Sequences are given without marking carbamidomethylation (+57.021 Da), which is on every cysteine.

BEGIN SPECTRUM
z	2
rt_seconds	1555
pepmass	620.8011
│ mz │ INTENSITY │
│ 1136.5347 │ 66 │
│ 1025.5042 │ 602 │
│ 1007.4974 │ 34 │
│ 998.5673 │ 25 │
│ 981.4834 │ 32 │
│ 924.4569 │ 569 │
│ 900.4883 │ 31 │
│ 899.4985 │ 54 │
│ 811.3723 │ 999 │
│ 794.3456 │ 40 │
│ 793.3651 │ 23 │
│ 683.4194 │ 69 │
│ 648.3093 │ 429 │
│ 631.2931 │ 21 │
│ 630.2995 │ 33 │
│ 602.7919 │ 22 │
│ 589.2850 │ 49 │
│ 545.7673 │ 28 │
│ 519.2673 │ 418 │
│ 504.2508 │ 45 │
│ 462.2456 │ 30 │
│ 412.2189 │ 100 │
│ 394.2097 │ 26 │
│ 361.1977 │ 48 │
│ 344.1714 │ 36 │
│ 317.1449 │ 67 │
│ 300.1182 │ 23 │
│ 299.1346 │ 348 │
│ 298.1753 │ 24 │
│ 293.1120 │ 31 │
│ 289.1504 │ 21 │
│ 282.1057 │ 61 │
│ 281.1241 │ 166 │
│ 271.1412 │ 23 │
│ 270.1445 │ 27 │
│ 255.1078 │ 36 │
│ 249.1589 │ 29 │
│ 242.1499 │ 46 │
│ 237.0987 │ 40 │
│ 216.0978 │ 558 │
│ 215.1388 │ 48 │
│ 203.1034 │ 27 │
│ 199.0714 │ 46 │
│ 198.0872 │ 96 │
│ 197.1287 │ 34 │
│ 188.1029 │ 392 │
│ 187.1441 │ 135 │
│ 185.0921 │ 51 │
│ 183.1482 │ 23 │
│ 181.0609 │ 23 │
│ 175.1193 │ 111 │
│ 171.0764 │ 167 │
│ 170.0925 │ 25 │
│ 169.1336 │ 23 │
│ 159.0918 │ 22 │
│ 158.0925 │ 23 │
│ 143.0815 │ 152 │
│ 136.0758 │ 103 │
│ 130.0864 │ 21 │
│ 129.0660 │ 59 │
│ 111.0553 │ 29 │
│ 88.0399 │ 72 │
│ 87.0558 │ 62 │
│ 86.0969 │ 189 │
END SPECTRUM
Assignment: NTTLYEGTWR, probability 0.99
Mods: none
Molecular formula: C55H81N15O18
Cleavages seen: 8 of 9
Source protein: Calpain-1 catalytic subunit (CAPN1, P07384)
Residues: 367-376
Protein's organism: Homo sapiens
Neutral mass: 1239.588 Da
Assigned peaks: 86.0969 (immonium L/I); 87.0558 (a1); 136.0758 (immonium Y); 158.0925 (y1-NH3); 159.0918 (immonium W); 175.1193 (y1); 185.0921 (TT-H2O internal); 187.1441 (TL-CO internal); 188.1029 (a2); 197.1287 (TL-H2O internal); 198.0872 (b2-H2O); 199.0714 (b2-NH3); 203.1034 (TT internal); 215.1388 (TL internal); 216.0978 (b2); 289.1504 (a3); 293.1120 (YE internal); 299.1346 (b3-H2O); 300.1182 (b3-NH3); 317.1449 (b3); 344.1714 (y2-NH3); 361.1977 (y2); 412.2189 (b4-H2O); 462.2456 (y3); 504.2508 (y8-H2O^2+); 519.2673 (y4); 630.2995 (y5-H2O); 648.3093 (y5); 793.3651 (y6-H2O); 794.3456 (y6-NH3); 811.3723 (y6); 924.4569 (y7); 1007.4974 (y8-H2O); 1025.5042 (y8)

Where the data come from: The sample was taken from Homo sapiens. The fragmentation method was HCD.